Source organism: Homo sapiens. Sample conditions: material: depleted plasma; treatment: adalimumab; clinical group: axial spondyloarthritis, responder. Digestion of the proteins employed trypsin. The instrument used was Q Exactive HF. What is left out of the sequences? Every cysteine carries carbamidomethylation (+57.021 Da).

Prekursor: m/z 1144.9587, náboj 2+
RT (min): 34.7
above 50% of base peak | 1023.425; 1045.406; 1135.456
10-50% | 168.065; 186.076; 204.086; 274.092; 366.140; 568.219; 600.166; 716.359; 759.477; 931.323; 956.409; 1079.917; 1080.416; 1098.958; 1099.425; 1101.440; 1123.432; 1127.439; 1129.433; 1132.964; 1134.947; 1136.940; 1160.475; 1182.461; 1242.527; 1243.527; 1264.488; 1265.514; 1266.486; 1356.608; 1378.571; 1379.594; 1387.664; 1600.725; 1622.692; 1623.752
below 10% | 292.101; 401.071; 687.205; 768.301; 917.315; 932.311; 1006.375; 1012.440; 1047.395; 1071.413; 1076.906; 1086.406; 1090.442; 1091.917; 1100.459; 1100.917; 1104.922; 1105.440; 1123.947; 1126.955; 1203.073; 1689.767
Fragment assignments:
| m/z | ion |
|---|---|
| 401.071 | b3 |
| 568.219 | y4 |
| 768.301 | y6 |
| 1023.425 | y9 |
| 1101.440 | y19 2+ |
| 1129.433 | b10 |
| 1160.475 | y10 |
| 1242.527 | y11-NH3 |
| 1243.527 | y11-NH3 iso1 |
| 1266.486 | b11 |
| 1356.608 | y12 |
| 1600.725 | y14 |
Rank 1: SCESNSPFPVHPGTAECCTK plus an aluminium ion in place of three protons (+23.958 Da), site not determined
Probability: 40%
Next best: none in contention